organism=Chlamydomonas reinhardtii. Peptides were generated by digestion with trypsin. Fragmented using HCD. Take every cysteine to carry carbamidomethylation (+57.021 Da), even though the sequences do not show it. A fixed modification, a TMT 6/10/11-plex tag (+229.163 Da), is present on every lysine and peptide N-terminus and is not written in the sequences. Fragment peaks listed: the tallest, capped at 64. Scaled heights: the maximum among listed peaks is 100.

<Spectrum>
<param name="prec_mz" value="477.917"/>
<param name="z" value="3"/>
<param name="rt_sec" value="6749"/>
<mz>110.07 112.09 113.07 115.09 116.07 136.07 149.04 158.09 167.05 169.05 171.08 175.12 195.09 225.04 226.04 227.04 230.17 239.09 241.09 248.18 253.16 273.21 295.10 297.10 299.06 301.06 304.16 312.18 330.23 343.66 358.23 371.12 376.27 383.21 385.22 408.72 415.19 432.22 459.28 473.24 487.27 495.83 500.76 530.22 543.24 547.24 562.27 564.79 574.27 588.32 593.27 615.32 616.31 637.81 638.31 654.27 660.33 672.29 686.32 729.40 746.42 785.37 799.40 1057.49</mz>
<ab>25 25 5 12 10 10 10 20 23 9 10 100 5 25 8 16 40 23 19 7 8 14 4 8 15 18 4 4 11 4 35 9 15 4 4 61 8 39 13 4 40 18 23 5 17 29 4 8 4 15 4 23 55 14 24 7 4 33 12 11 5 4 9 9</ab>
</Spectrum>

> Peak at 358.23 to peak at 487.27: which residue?
The residue matching the gap of 129.04 is glutamate (E), residue mass 129.04.

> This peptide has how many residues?
The peptide is 9 residues long.

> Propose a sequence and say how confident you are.
QEELRDQER
Assignment confidence: very high
Could also be: none

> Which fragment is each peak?
175.12: y1 +R | 304.16: y2 +E | 432.22: y3 +Q | 547.24: y4 +D | 408.72: y6++ +LR | 473.24: y7++ +E | 358.23: b1 +Q | 487.27: b2 +E | 616.31: b3 +E | 729.40: b4 +L | 500.76: b6++ +RD | 564.79: b7++ +Q | 158.09: y1-NH3 | 415.19: y3-NH3 | 530.22: y4-NH3 | 686.32: y5-NH3 | 343.66: y5-NH3++ | 799.40: y6-NH3 | 1057.49: y8-NH3 | 330.23: a1 | 459.28: a2 | 588.32: a3 | 385.22: int(LRD) | 112.09: R-NH3 immonium | 230.17: tag ion

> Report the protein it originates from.
Cilia- and flagella-associated protein 45 (CFAP45, A8I9E8), residues 231 to 239.